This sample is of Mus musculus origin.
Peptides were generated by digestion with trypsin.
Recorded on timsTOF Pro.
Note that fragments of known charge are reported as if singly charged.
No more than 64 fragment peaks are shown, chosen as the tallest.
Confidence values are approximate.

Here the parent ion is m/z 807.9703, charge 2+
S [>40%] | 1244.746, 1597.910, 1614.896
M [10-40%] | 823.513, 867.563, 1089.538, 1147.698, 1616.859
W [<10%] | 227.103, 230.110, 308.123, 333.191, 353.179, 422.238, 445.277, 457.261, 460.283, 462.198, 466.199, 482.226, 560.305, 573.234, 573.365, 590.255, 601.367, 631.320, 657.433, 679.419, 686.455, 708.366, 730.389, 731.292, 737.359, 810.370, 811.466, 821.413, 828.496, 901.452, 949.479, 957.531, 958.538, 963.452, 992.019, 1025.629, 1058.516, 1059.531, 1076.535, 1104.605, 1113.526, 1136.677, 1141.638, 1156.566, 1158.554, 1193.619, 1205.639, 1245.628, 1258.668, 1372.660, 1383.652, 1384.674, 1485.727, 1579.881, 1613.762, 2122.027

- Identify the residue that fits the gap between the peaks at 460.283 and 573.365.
  Here the gap is 113.082, a match for leucine or isoleucine (L/I) with its residue mass of 113.084.

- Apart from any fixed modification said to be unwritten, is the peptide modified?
  Modifications to report: none.

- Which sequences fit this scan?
  QELPPQVHLLTLAR, 0.99

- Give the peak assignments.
  a2 (230.110); b3-H2O (353.179); int PPQV (422.238); y4 (460.283); y5 (573.365); y12(2+) (679.419); y6 (686.455); y7 (823.513); y10 (1147.698); y11 (1244.746)

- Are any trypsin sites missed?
  No missed sites.

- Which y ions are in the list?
  y4, y5, y6, y7, y10, y11 and y12.

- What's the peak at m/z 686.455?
  The ion y6 gives the peak at m/z 686.455; it corresponds to the last 6 residues (LLTLAR), charge 1+.

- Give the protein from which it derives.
  Lysosomal alpha-mannosidase (Man2b1, O09159), residues 895 to 908.